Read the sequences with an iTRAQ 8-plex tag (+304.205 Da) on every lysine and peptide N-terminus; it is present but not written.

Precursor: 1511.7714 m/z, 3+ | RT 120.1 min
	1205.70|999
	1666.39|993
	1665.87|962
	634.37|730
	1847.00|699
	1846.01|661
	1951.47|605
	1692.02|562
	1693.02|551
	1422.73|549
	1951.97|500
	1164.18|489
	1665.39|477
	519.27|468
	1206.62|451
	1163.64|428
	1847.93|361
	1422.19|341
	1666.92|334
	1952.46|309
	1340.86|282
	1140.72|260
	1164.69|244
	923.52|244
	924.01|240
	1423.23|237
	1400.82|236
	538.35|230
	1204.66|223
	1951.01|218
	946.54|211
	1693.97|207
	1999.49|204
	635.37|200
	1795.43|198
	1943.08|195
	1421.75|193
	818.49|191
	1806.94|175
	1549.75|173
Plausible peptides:
1. VDN(deam)ALQSGNSQESVTEQDSKDSTYSLSSTLTLSK [fair]
2. VDNALQ(deam)SGNSQESVTEQDSKDSTYSLSSTLTLSK [speculative]
The site of the modification is ambiguous.
Measured neutral mass: 4532.292 Da
Matched peaks (best match): 519.27 (b2), 538.35 (y2), 634.37 (b3), 635.37 (b3+i), 818.49 (b5), 946.54 (b6), 1140.72 (y8), 1163.64 (y16²⁺), 1204.66 (b9), 1340.86 (y10), 1422.19 (b21²⁺), 1665.39 (y25²⁺), 1692.02 (y13), 1693.02 (y13+i), 1806.94 (y14), 1999.49 (y32-NH3²⁺ or y32-H2O²⁺)

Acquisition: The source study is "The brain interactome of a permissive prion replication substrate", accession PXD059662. The biological source of the sample is Mus musculus. The study asks whether bank vole prion protein (BVPrP), a near-universal prion acceptor, has a different protein interaction network than mouse PrP in brain. Brains of knock-in mice expressing BVPrP, wild-type mice and PrP knockout controls were crosslinked in vivo by formaldehyde perfusion, PrP complexes were immunoprecipitated, and interactomes were compared by iTRAQ-labelled mass spectrometry. The sample: material: brain; treatment: in vivo formaldehyde crosslinking (transcardiac perfusion); extract: anti-PrP immunoprecipitation eluate (HuM-D18 Fab), tryptic peptides. Proteolysis was carried out with trypsin. Spectra from Orbitrap Fusion, fragmentation method CID. MS2 resolution: low (0.5 m/z tolerance).